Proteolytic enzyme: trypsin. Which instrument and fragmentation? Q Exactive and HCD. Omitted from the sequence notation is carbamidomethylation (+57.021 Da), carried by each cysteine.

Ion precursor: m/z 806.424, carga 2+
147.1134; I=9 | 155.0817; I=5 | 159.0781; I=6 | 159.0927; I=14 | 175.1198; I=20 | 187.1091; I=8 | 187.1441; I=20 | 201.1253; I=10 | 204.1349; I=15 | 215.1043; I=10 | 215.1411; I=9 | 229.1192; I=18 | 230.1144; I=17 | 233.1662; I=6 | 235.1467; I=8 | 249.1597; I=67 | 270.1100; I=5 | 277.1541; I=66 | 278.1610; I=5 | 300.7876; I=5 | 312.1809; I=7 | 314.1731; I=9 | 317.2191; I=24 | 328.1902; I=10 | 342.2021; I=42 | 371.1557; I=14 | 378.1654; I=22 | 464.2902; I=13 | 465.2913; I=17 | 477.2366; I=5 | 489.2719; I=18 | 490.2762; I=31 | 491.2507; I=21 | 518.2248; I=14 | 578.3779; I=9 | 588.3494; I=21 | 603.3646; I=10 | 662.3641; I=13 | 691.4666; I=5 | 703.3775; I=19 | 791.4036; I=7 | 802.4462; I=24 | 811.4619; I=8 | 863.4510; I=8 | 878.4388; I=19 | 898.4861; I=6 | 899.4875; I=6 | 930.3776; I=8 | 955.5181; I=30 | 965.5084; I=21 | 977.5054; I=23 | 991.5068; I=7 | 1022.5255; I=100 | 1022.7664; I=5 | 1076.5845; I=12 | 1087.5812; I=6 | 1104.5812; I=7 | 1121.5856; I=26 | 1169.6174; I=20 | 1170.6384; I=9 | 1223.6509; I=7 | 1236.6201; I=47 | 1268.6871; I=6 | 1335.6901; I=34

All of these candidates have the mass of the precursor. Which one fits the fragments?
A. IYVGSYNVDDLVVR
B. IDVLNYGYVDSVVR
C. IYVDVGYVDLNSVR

Answer: C

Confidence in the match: near certain, 99%
Ions assigned: y1 at 175.12 | y5 at 588.35 | y6 at 703.38 | y7 at 802.45 | y8 at 965.51 | y9 at 1022.53 | y10 at 1121.59 | y11 at 1236.62 | y12 at 1335.69 | b2 at 277.15 | b4 at 491.25 | y10-NH3 at 1104.58 | a2 at 249.16 | internal SV at 187.11 | internal DL-CO at 201.13 | internal VD at 215.10 | internal DL at 229.12 | internal VDV at 314.17 | internal YVD at 378.17 | internal YVDV at 477.24